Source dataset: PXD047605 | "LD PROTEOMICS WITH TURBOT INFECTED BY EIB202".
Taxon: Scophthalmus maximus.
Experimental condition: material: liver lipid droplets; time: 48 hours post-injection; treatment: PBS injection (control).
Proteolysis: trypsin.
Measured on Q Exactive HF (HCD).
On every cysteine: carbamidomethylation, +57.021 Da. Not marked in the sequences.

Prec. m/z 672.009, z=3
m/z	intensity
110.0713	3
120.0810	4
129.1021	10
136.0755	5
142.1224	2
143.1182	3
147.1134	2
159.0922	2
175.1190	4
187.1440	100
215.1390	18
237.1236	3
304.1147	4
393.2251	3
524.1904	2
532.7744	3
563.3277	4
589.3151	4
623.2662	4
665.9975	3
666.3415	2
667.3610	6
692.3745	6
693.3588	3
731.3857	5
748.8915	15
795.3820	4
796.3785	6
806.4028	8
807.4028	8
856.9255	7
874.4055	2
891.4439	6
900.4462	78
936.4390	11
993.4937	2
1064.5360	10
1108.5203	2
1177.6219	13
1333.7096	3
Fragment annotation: y1 175.1190; y3 393.2251; y5 563.3277; y6 692.3745; y7 807.4028; y8 936.4390; y9 1064.5360; y9++ 532.7744; y10 1177.6219; y10++ 589.3151; y12 1333.7096; y12++ 667.3610; y13++ 748.8915; y14++ 806.4028; y15++ 856.9255; y16++ 900.4462; b2 215.1390; y16-H2O++ 891.4439; a2 187.1440; precursor-NH3+++ 666.3415; internal-STD 304.1147; immonium F 120.0810; immonium Y 136.0755
Best candidate: TISTDYGVLKEDEGIAFR
Match confidence: 99%
Chemical formula: C89H140N22O31 | Matched intensity: 85% | Bonds covered: 13 of 17 | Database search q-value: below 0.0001 | Neutral mass: 2013.005 Da | Order not shown by the fragments: T1-I2, G7-V8, G14-I15, A16-F17